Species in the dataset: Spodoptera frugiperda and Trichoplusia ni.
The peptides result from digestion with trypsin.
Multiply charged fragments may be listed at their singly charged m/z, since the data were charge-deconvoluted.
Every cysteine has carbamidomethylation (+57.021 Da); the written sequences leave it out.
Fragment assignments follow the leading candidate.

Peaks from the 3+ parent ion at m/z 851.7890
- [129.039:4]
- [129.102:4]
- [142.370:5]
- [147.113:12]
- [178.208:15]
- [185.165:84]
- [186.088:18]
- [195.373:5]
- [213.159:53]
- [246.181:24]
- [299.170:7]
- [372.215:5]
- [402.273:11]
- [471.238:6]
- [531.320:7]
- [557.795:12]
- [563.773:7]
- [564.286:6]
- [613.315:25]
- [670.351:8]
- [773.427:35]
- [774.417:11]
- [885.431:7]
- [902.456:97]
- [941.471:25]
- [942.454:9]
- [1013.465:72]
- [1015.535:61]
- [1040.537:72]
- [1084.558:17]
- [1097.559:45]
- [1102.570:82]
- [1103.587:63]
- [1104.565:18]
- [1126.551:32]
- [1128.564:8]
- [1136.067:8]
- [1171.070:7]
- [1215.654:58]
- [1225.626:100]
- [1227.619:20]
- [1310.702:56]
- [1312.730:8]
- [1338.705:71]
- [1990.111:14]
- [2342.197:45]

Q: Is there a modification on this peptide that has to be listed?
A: Nope.

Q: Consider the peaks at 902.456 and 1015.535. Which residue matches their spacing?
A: The step is 113.079; leucine or isoleucine (L/I) has residue mass 113.084 and matches it.

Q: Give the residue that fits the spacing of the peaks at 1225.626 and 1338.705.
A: Gap 113.079: leucine or isoleucine (L/I), residue mass 113.084.

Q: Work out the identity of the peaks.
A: 147.113 -> y1 +K | 246.181 -> y2 +V | 402.273 -> y4 +GV | 531.320 -> y5 +E | 773.427 -> y7 +NQ | 902.456 -> y8 +E | 1015.535 -> y9 +I | 1102.570 -> y10 +S | 1215.654 -> y11 +I | 213.159 -> b2 +VI | 941.471 -> b9 | 471.238 -> b9 2+ | 1040.537 -> b10 +V | 1097.559 -> b11 +G | 1225.626 -> b12 +Q | 613.315 -> b12 2+ | 1338.705 -> b13 +L | 129.102 -> y1-H2O | 885.431 -> y8-NH3 | 1084.558 -> y10-H2O | 185.165 -> a2 | 1310.702 -> a13 | 186.088 -> internal GQ | 299.170 -> internal GQL

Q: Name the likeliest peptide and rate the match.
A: VIAGEDREAVGQLISIENQEGVVK - firm, 99%